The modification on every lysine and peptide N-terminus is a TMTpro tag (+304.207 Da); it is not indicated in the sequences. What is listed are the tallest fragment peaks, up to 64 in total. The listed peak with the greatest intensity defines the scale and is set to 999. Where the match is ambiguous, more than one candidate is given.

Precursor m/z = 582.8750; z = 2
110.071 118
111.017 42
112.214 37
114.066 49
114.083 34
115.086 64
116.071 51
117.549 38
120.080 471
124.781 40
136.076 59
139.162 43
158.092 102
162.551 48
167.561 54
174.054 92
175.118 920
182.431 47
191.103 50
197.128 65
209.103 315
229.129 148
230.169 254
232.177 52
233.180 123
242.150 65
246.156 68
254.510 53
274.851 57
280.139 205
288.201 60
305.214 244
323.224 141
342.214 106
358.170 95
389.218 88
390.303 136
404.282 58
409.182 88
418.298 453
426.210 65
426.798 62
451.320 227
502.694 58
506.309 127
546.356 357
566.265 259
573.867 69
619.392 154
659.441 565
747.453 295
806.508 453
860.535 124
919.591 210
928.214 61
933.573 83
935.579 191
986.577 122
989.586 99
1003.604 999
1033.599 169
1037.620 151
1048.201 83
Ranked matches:
1) IQLFLAR	98%
Modifications: only the fixed ones | Formula: C49[13C]7H94N12[15N]2O12 | Precursor mass error: +0.3 ppm | Explained intensity: 49% | Bond coverage: 6 of 6 | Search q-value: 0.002 | Protein match: THO complex subunit 1 (Thoc1, Q8R3N6) | Residues: 159-165 | Precursor neutral mass: 1163.735 Da
Fragment ions: 175.12 is y(1), 246.16 is y(2), 506.31 is y(4), 619.39 is y(5), 747.45 is y(6), 418.30 is b(1), 546.36 is b(2), 659.44 is b(3), 806.51 is b(4), 919.59 is b(5), 158.09 is y(1)-NH3, 229.13 is y(2)-NH3, 342.21 is y(3)-NH3, 390.30 is a(1), 573.87 is parent-H2O++, 242.15 is int(QL), 389.22 is int(QLF), 120.08 is imm F, 305.21 is tag ion

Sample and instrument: The sample was obtained from Mus musculus. Sample conditions: strain: C57BL/6J; genotype: wild type; mixed in run: ages 6, 15, 24 and 30 months. Cleaved with trypsin. Acquisition instrument: Orbitrap Fusion Lumos.